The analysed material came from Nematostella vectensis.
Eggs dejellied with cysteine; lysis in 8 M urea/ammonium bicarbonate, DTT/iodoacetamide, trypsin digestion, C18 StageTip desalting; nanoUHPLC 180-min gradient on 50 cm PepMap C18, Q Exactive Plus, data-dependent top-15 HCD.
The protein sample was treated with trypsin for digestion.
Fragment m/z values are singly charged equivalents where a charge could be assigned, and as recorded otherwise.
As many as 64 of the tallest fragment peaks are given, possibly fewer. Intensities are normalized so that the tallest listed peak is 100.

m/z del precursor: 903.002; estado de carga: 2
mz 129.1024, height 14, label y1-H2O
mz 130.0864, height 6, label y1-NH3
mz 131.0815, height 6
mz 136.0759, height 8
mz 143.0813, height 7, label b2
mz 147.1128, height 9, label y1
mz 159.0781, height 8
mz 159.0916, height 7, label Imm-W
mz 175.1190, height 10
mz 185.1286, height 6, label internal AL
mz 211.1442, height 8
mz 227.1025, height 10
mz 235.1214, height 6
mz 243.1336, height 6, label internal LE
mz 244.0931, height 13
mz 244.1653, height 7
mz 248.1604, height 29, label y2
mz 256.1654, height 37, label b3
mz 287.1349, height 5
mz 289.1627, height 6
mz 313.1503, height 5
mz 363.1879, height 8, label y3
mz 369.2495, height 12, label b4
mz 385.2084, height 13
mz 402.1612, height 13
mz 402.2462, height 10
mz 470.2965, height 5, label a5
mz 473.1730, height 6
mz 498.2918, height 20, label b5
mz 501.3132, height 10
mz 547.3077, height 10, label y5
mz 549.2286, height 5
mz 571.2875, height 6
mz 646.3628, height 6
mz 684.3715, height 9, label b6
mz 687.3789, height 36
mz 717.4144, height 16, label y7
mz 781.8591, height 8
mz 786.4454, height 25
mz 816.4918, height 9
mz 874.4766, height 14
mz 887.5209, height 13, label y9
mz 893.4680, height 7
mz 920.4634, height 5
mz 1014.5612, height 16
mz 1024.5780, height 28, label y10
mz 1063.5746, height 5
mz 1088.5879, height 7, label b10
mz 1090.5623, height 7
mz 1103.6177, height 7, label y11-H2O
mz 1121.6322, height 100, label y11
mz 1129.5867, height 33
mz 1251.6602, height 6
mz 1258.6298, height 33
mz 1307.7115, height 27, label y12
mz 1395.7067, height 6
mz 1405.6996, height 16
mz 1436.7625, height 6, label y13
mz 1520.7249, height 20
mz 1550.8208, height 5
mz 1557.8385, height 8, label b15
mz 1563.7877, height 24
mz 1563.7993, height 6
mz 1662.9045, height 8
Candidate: AALLEWPHAVGIALDTK 99%
Monoisotopic mass: 1803.9883 Da | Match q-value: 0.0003 | Organism: Nematostella vectensis | Precursor neutral mass: 1803.989 Da